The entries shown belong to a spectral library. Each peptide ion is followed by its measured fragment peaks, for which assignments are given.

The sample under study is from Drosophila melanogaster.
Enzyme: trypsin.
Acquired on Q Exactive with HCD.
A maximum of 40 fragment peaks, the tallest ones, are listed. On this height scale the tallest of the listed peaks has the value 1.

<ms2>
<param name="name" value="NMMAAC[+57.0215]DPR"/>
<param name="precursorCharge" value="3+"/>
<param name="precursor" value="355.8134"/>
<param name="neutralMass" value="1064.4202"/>
<mz>103.055 104.053 112.087 115.087 116.017 116.071 120.081 129.102 130.086 133.043 136.075 140.082 147.113 158.092 159.077 170.092 175.119 176.584 183.113 183.149 185.056 218.095 233.164 237.124 244.164 246.090 255.144 260.196 271.179 272.171 273.119 276.065 285.010 286.009 287.007 343.078 377.130 433.149 450.175 563.260</mz>
<intensity>0.057 0.112 0.048 0.050 0.088 0.058 1.000 0.098 0.055 0.167 0.203 0.038 0.103 0.094 0.043 0.112 0.601 0.048 0.038 0.057 0.044 0.096 0.114 0.034 0.052 0.153 0.072 0.034 0.043 0.773 0.036 0.054 0.039 0.103 0.035 0.045 0.120 0.047 0.332 0.173</intensity>
<annotation>"" "imm(M)" "imm(R-NH3)" "" "" "" "" "" "" "imm(C(cam))" "" "" "" "y1-NH3" "" "" "y1" "" "" "" "" "a2" "" "" "" "b2" "y2-NH3" "" "" "y2" "" "" "" "" "" "" "b3" "" "" ""</annotation>
</ms2>
Probability correct: 90%

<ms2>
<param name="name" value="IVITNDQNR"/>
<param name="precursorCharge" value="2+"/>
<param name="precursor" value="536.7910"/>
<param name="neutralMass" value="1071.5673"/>
<mz>101.072 120.081 129.103 130.087 131.118 136.077 147.113 149.046 157.134 158.092 167.056 175.119 183.113 185.165 187.145 201.123 213.161 215.138 226.863 242.150 299.061 300.062 301.061 303.779 341.144 381.209 400.193 416.040 417.220 477.279 478.271 519.300 532.245 629.264 646.291 647.284 747.338 843.411 860.424 959.491</mz>
<intensity>0.055 0.058 0.186 0.056 0.070 0.106 0.128 0.063 0.059 0.059 0.115 0.281 0.065 1.000 0.081 0.096 0.409 0.091 0.072 0.076 0.198 0.237 0.068 0.063 0.055 0.163 0.074 0.059 0.375 0.455 0.078 0.128 0.175 0.072 0.200 0.132 0.448 0.085 0.541 0.092</intensity>
<annotation>"imm(Q)" "" "" "" "" "" "" "" "" "y1-NH3" "" "y1" "" "a2" "internal-IT-CO" "" "b2" "internal-IT" "" "" "" "" "" "" "" "" "y3-NH3" "" "y3" "" "" "" "y4" "y5-NH3" "y5" "" "y6" "" "y7" "y8"</annotation>
</ms2>
Probability correct: 99%

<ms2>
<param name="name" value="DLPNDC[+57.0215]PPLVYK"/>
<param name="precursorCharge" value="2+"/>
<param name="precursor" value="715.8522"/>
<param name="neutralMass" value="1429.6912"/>
<mz>115.087 120.081 129.102 130.086 133.043 136.076 143.118 147.113 157.134 167.081 171.112 175.119 183.112 184.109 185.128 201.123 210.025 211.144 212.103 215.139 243.133 270.145 272.172 308.197 310.176 327.129 379.270 407.266 409.243 472.289 485.282 487.159 584.211 588.339 619.382 776.409 847.445 876.469 991.494 1105.535</mz>
<intensity>0.165 0.262 0.595 0.400 0.294 0.512 0.146 0.613 0.203 0.308 0.134 0.306 0.183 0.148 0.161 1.000 0.196 0.144 0.510 0.205 0.161 0.154 0.191 0.408 0.613 0.633 0.218 0.564 0.216 0.151 0.184 0.224 0.174 0.176 0.249 0.168 0.165 0.195 0.136 0.140</intensity>
<annotation>"" "" "y1-H2O" "y1-NH3" "imm(C(cam))" "imm(Y)" "" "y1" "" "" "" "" "" "" "" "a2" "" "" "" "" "" "" "" "internal-PPL" "y2" "internal-PND" "" "internal-PPLV" "y3" "" "" "internal-PNDC[+57.0215]" "internal-PNDC[+57.0215]P" "" "y5" "" "" "y7" "y8" "y9"</annotation>
</ms2>
Probability correct: 99%

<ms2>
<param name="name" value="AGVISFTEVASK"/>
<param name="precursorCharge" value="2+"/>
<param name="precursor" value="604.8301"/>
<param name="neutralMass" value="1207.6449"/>
<mz>120.081 124.832 129.065 129.102 136.076 147.113 166.827 175.086 175.144 198.066 201.123 223.743 226.097 228.134 231.095 276.192 283.180 295.866 303.738 303.780 305.183 331.155 404.251 447.190 513.730 524.444 634.338 1079.688</mz>
<intensity>0.488 0.335 0.335 0.814 0.659 0.432 0.356 0.407 0.584 0.346 0.453 0.364 0.419 0.917 0.578 0.992 0.341 0.321 0.749 0.689 0.472 1.000 0.348 0.524 0.349 0.369 0.489 0.382</intensity>
<annotation>"imm(F)" "" "b2" "y1-H2O" "" "y1" "" "" "" "" "" "" "" "b3" "" "" "" "" "" "" "y3" "" "y4" "" "" "" "y6" ""</annotation>
</ms2>
Probability correct: 99%

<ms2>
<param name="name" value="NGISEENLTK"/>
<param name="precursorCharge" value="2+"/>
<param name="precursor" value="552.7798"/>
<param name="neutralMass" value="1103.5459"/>
<mz>110.072 120.081 127.050 129.102 130.087 136.076 143.118 144.077 147.113 172.072 175.119 180.114 183.113 189.087 201.124 217.082 223.108 226.119 228.134 230.150 240.135 244.093 248.160 262.150 268.129 285.156 346.125 355.120 361.244 371.240 373.134 460.166 475.292 545.257 573.247 604.331 670.350 733.375 767.401 820.406</mz>
<intensity>0.089 0.100 0.212 0.313 0.159 0.305 0.264 0.379 0.244 1.000 0.147 0.064 0.069 0.103 0.073 0.245 0.072 0.207 0.084 0.062 0.184 0.161 0.268 0.107 0.178 0.242 0.125 0.068 0.134 0.150 0.066 0.167 0.130 0.062 0.117 0.142 0.098 0.089 0.065 0.415</intensity>
<annotation>"" "" "" "y1-H2O" "y1-NH3" "" "" "a2" "y1" "b2" "" "" "internal-IS-H2O" "internal-SE-CO" "internal-IS" "internal-SE" "" "" "internal-NL" "y2-H2O" "" "internal-EN" "y2" "" "b3-NH3" "b3" "internal-SEE" "" "y3" "" "internal-EEN" "internal-SEEN" "y4" "" "" "y5" "" "y6" "" "y7"</annotation>
</ms2>
Probability correct: 99%